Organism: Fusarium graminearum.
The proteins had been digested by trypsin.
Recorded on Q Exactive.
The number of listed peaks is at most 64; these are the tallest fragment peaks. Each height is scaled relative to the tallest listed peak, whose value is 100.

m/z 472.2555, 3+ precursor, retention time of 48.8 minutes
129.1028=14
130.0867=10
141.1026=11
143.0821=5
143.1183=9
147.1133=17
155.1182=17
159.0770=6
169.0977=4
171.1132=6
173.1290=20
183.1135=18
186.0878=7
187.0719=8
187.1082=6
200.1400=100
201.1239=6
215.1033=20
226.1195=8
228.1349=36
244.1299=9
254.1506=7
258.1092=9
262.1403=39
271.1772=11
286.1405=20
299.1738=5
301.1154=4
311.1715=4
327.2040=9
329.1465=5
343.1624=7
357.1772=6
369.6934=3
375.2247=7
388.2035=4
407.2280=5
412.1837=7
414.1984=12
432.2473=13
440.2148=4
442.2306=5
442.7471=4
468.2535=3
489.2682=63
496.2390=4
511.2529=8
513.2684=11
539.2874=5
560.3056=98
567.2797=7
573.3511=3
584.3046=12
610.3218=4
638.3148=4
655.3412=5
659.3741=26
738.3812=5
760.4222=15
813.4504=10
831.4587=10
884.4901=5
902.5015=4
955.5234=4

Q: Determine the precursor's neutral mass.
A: M = (m/z − 1.00728) × 3 = 1413.745 Da.

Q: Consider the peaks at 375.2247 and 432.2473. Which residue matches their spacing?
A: A residue mass of 57.0215, that of glycine (G), matches the observed gap of 57.0226.

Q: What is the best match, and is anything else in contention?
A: NIVDAAATVAGGLDK (0.99)

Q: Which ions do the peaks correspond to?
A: 147.1133: y1, 262.1403: y2, 375.2247: y3, 432.2473: y4, 489.2682: y5, 560.3056: y6, 659.3741: y7, 760.4222: y8, 831.4587: y9, 902.5015: y10, 228.1349: b2, 327.2040: b3, 442.2306: b4, 513.2684: b5, 584.3046: b6, 655.3412: b7, 129.1028: y1-H2O, 130.0867: y1-NH3, 244.1299: y2-H2O, 813.4504: y9-H2O, 407.2280: y9-H2O++, 884.4901: y10-H2O, 442.7471: y10-H2O++, 955.5234: y11-H2O, 496.2390: b5-NH3, 567.2797: b6-NH3, 638.3148: b7-NH3, 738.3812: b8-H2O, 200.1400: a2, 143.0821: internal AA, 143.1183: internal VA-CO, 159.0770: internal DA-CO, 171.1132: internal VA, 173.1290: internal TV-CO, 183.1135: internal TV-H2O, 186.0878: internal AGG, 187.0719: internal DA, 187.1082: internal VD-CO, 201.1239: internal TV, 215.1033: internal VD, 258.1092: internal DAA, 286.1405: internal VDA, 299.1738: internal AGGL, 329.1465: internal DAAA, 343.1624: internal GGLD, 357.1772: internal VDAA

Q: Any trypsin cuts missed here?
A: There are none.

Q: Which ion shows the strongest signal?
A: The peak at m/z 200.1400 is a2: the first 2 residues (NI), charge 1+, minus CO.

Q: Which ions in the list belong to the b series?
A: b2, b3, b4, b5, b6 and b7.